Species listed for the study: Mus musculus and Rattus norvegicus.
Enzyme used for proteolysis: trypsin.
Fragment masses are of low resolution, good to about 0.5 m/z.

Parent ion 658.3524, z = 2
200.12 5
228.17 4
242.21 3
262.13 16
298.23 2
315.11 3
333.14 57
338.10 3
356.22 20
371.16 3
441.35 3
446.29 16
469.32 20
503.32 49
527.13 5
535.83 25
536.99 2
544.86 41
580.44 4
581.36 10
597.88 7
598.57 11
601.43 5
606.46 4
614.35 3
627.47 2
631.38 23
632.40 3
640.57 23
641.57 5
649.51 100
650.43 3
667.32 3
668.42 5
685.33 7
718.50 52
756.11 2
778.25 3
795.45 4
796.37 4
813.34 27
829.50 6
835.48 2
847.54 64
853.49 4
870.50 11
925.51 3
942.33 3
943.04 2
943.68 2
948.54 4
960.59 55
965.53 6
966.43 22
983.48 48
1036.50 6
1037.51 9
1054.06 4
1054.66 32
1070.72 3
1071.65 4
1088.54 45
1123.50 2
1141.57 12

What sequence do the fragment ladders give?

The precursor's neutral mass is 1314.690 Da, given m/z 658.3524 and charge 2+.

Take water plus a proton (19.018) as the start and read the y series from the C-terminus:
y2 262.13: +243.11 = possibly D + K/Q, or E + N, or G + W, or R + S (order not shown)
y3 333.14: +71.01 = A
y4 446.29: +113.15 = L/I
y5 503.32: +57.03 = G
y6 631.38: +128.06 = K/Q
y7 718.50: +87.12 = S
y8 847.54: +129.04 = E
y9 960.59: +113.05 = L/I
y10 1088.54: +127.95 = K/Q
From the last y ion to the intact peptide (MH+): 227.16 = possibly A + R, or K/Q + V, or L/I + N (order not shown)

We read the b series from the N-terminus, starting from a proton (1.007):
b2 228.17: +227.16 = possibly A + R, or K/Q + V, or L/I + N (order not shown)
b3 356.22: +128.05 = K/Q
b4 469.32: +113.10 = L/I
b5 598.57: +129.25 = E
b6 685.33: +86.76 = S
b7 813.34: +128.01 = K/Q
b8 870.50: +57.16 = G
b9 983.48: +112.98 = L/I
b10 1054.66: +71.18 = A
b11 1141.57: +86.91 = S
MH+ minus water minus the last b ion: 156.12 = R

The steps fix (227.16 Da)(K/Q)LES(K/Q)GLASR, where a mass stands for residues that they leave open. Each L may be isoleucine.

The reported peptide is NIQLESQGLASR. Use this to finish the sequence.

227.16 = NI (calculated 227.127)
Whole peptide: calculated 1314.689 Da, measured 1314.690.

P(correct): 99%
Peak labels: {"a2": 200.12, "b2": 228.17, "y2": 262.13, "y3-H2O": 315.11, "y3": 333.14, "b3-H2O": 338.10, "b3": 356.22, "a4": 441.35, "y4": 446.29, "b4": 469.32, "y5": 503.32, "y10-H2O++": 535.83, "y10++": 544.86, "b5-H2O": 580.44, "b5-NH3": 581.36, "b5": 598.57, "y11++": 601.43, "y6-NH3": 614.35, "y6": 631.38, "y6 isotope": 632.40, "precursor-H2O++": 649.51, "b6-H2O": 667.32, "b6-NH3": 668.42, "b6": 685.33, "y7": 718.50, "b7-H2O": 795.45, "b7": 813.34, "y8-H2O": 829.50, "y8": 847.54, "b8-NH3": 853.49, "b8": 870.50, "y9": 960.59, "b9-H2O": 965.53, "b9-NH3": 966.43, "b9": 983.48, "b10-H2O": 1036.50, "b10-NH3": 1037.51, "b10": 1054.66, "y10-H2O": 1070.72, "y10-NH3": 1071.65, "y10": 1088.54, "b11-H2O": 1123.50, "b11": 1141.57}